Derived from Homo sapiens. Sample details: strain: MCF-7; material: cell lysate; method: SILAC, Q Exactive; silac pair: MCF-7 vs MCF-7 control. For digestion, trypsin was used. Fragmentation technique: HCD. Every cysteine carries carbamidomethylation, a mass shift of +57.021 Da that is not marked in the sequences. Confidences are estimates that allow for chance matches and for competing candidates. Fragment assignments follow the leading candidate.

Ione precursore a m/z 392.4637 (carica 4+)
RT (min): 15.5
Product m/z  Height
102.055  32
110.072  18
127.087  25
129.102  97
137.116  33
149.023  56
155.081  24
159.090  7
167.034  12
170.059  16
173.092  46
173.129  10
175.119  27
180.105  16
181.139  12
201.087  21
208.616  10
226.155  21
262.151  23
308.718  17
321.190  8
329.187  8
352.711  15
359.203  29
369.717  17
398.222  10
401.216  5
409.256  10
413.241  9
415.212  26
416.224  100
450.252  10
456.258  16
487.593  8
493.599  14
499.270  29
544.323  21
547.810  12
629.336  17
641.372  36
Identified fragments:
  175.119 y1 +R
  262.151 y2 +S
  359.203 y3 +P
  180.105 y3^2+
  416.224 y4 +G
  208.616 y4^2+
  544.323 y5 +K
  641.372 y6 +P
  321.190 y6^2+
  369.717 y7^2+ +P
  413.241 y12^3+
  456.258 y13^3+ +E
  499.270 y14^3+ +E
  201.087 b2 +AE
  415.212 b8^2+
  173.092 a2
  127.087 int(GP-CO)
  155.081 int(GP)
  226.155 int(PK)
  102.055 immonium E
Suggested sequence: AEERKASGPPKGPSR
P(correct): 99%
Also possible: none
Mods: none
Formula: C65H111N23O22
Calculated monoisotopic mass: 1565.8274 Da
Bonds covered: 10 of 14
Stretches of unproven order: R4-G8